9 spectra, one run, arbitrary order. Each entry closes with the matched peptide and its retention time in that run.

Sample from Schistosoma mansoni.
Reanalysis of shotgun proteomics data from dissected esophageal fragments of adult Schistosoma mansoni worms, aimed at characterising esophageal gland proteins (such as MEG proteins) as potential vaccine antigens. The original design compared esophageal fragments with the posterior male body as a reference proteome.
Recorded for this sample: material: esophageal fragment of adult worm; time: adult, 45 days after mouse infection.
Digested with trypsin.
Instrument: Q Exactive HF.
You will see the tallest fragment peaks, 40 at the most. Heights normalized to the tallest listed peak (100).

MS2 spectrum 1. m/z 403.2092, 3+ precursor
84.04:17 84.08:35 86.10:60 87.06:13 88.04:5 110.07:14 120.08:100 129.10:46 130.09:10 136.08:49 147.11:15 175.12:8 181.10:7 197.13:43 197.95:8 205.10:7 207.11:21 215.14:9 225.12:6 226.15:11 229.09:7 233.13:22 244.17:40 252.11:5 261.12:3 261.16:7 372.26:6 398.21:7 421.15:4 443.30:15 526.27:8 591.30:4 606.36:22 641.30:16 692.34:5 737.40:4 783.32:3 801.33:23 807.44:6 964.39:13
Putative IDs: {"ELNNMYAKPK": "firm, 99%"}
Fragment matches:
mz,ion
84.04,Imm-E-H2O
84.08,Imm-K-NH3
86.10,Imm-L/I
87.06,Imm-N
129.10,y1-H2O
130.09,y1-NH3
136.08,Imm-Y
147.11,y1
215.14,a2
225.12,b2-H2O
226.15,y2-H2O
244.17,y2
372.26,y3
443.30,y4
606.36,y5
737.40,y6
Looks chimeric with: FPYC[Carbamidomethyl]DGAHNK (3+), giving y2 261.16, y3 398.21, y5 526.27, y6 641.30, y7 801.33, y8 964.39
Elution time: 25.6 minutes

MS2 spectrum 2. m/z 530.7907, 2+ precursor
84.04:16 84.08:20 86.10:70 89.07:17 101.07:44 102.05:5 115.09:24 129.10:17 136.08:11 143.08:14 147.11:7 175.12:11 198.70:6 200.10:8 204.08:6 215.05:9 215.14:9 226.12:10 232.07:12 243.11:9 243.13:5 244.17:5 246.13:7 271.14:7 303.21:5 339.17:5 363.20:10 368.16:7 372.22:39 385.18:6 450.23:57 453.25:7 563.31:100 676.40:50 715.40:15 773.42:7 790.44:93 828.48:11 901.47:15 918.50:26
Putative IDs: {"AAQNLLSTSR": "firm, 99%"}
Fragment matches:
mz,ion
84.04,Imm-Q-NH3
86.10,Imm-L/I
101.07,Imm-Q
115.09,a2
143.08,b2
175.12,y1
200.10,internal AQ
243.11,internal QN
271.14,b3
363.20,y3
368.16,b4-NH3
385.18,b4
450.23,y4
563.31,y5
676.40,y6
773.42,y7-NH3
790.44,y7
901.47,y8-NH3
918.50,y8
Elution time: 31.8 minutes

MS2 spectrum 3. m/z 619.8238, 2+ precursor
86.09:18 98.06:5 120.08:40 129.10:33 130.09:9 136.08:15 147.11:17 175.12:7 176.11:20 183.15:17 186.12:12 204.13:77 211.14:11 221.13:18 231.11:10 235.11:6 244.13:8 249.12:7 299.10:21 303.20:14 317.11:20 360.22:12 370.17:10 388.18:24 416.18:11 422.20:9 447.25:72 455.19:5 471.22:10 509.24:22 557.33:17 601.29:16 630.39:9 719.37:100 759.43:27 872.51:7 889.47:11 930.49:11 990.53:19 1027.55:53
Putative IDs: {"FTTGLPLSSMGK": "firm, 99%"}
Fragment matches:
mz,ion
86.09,Imm-L/I
120.08,Imm-F
129.10,y1-H2O
130.09,y1-NH3
147.11,y1
183.15,internal LP-CO
186.12,y2-H2O
204.13,y2
211.14,internal LP
221.13,a2
231.11,b2-H2O
249.12,b2
422.20,y4
509.24,y5
719.37,y7
889.47,y9
990.53,y10
Elution time: 53.2 minutes

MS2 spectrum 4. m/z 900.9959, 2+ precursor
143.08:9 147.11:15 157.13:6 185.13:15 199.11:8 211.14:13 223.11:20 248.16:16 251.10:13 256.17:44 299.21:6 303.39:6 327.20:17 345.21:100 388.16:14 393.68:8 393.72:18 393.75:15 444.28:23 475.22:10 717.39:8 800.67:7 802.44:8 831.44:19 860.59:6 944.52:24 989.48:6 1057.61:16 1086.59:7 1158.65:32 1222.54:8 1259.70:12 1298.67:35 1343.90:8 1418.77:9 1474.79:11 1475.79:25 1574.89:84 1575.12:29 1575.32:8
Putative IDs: {"AALAGGTTTIINC[Carbamidomethyl]IVPTK": "firm, 99%"}
Fragment matches:
mz,ion
143.08,b2
147.11,y1
157.13,internal AL-CO
185.13,internal AL
199.11,internal PT
248.16,y2
256.17,b3
299.21,a4
327.20,b4
345.21,y3
388.16,internal INC[Carbamidomethyl]
444.28,y4
717.39,y6
831.44,y7
944.52,y8
1057.61,y9
1158.65,y10
1259.70,y11
1474.79,y14
Elution time: 61.7 minutes

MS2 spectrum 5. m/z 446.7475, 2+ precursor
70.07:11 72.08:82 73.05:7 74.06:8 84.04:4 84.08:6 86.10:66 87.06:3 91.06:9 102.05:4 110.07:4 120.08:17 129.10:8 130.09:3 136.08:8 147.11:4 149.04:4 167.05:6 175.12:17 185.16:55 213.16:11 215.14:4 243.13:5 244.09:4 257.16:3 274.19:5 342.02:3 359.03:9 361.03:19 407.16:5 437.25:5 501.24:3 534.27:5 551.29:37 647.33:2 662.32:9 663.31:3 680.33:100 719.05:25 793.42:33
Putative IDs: {"VLENYVR": "firm, 99%"}
Fragment matches:
mz,ion
72.08,Imm-V
84.04,Imm-E-H2O
86.10,Imm-L/I
87.06,Imm-N
102.05,Imm-E
136.08,Imm-Y
175.12,y1
185.16,a2
213.16,b2
215.14,internal LE-CO
243.13,internal LE
244.09,internal EN
257.16,y2-NH3
274.19,y2
407.16,internal ENY
437.25,y3
534.27,y4-NH3
551.29,y4
662.32,y5-H2O
663.31,y5-NH3
680.33,y5
793.42,y6
Elution time: 34.2 minutes

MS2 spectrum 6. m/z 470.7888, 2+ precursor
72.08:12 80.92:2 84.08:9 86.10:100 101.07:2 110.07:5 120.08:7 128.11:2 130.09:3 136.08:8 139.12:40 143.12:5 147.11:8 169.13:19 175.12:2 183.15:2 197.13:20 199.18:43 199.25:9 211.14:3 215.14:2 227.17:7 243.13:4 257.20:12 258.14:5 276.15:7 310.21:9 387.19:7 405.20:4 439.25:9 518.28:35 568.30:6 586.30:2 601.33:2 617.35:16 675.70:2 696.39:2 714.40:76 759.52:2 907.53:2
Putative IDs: {"ILPVLEEK": "firm, 99%"}
Fragment matches:
mz,ion
72.08,Imm-V
84.08,Imm-K-NH3
86.10,Imm-L/I
130.09,y1-NH3
147.11,y1
169.13,internal PV-CO
183.15,internal LP-CO
197.13,internal PV
199.18,a2
211.14,internal LP
215.14,internal LE-CO
227.17,b2
243.13,internal LE
258.14,y2-H2O
276.15,y2
310.21,internal LPV
387.19,y3-H2O
405.20,y3
439.25,internal PVLE
518.28,y4
568.30,internal PVLEE
617.35,y5
696.39,y6-H2O
714.40,y6
Elution time: 46.0 minutes

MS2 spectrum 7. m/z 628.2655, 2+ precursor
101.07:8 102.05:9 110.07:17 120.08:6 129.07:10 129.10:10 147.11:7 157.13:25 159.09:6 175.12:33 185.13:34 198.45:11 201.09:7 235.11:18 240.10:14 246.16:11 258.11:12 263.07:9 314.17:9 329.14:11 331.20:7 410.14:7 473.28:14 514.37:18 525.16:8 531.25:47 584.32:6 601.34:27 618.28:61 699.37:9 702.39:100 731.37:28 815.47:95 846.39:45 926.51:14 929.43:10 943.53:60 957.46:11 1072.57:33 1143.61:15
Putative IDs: {"DFM[Oxidation]DLSPSGDR": "firm, 99%"}
Fragment matches:
mz,ion
120.08,Imm-F
175.12,y1
235.11,a2
329.14,internal SPSG
410.14,b3
525.16,b4
531.25,y5
618.28,y6
731.37,y7
846.39,y8
929.43,y9-CH4SO
Looks chimeric with: LAEQLTQNLAR (2+), giving b2 185.13, y2 246.16, b3 314.17, y4 473.28, y5 601.34, y6 702.39, y7 815.47, y8 943.53, y9 1072.57, y10 1143.61
Elution time: 43.3 minutes

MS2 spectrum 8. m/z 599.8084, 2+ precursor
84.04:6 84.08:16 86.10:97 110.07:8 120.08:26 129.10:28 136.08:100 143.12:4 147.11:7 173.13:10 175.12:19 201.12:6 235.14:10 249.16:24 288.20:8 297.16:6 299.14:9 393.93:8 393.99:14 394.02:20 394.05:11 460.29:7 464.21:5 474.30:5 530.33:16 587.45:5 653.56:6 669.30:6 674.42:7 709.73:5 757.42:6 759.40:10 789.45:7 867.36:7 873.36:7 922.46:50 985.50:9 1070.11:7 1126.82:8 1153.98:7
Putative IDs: {"LYYNDLEIR": "firm, 99%"}
Fragment matches:
mz,ion
84.04,Imm-E-H2O
86.10,Imm-L/I
136.08,Imm-Y
175.12,y1
249.16,a2
288.20,y2
530.33,y4
759.40,y6
922.46,y7
Elution time: 51.8 minutes

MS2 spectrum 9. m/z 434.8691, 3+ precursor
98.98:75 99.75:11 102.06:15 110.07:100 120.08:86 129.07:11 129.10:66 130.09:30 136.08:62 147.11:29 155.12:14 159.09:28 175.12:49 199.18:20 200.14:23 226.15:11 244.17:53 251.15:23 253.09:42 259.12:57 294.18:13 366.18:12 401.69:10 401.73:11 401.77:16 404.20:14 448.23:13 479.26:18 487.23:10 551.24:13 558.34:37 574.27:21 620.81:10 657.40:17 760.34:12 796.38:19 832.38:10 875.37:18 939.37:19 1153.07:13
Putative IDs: {"LIHDWSM[Oxidation]C[Carbamidomethyl]PK": "firm, 99%"}
Fragment matches:
mz,ion
110.07,Imm-H
129.10,y1-H2O
130.09,y1-NH3
147.11,y1
159.09,Imm-W
199.18,a2
226.15,y2-H2O
244.17,y2
366.18,internal IHD
404.20,y3
479.26,b4
487.23,y4-CH4SO
551.24,y4
574.27,y5-CH4SO
760.34,y6-CH4SO
875.37,y7-CH4SO
939.37,y7
Elution time: 33.3 minutes